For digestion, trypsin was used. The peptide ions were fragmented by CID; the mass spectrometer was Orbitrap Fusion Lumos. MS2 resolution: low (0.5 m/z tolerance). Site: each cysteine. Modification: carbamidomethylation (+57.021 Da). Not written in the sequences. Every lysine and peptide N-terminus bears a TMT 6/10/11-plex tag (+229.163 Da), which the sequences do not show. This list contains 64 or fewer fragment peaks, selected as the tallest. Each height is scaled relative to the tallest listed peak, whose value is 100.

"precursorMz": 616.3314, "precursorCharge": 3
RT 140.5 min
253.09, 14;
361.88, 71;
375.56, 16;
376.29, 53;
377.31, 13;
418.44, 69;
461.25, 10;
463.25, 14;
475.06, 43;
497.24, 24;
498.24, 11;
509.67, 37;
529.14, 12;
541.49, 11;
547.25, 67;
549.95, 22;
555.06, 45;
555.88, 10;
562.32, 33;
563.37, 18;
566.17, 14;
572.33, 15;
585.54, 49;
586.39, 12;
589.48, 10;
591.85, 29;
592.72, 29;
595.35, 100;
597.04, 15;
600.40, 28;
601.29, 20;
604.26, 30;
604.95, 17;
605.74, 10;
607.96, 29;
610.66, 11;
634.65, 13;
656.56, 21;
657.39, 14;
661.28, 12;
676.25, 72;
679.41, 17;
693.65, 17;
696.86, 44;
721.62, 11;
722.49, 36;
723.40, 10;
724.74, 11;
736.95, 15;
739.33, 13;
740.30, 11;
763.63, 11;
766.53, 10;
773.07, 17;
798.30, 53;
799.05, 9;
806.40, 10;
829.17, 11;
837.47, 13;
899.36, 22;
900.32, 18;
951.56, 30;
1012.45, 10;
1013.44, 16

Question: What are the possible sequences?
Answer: {"EIIHLLCIEPM(ox)PH": 0.99}

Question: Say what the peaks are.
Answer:
y2	253.09
y4	497.24
y6	739.33
y7	899.36
y8	1012.45
b3	585.54
b4	722.49
b4++	361.88
b5++	418.44
b6++	475.06
b7++	555.06
b9++	676.25
b10++	724.74
b11++	798.30
parent-H2O+++	610.66
b3 M+1	586.39
b4 M+1	723.40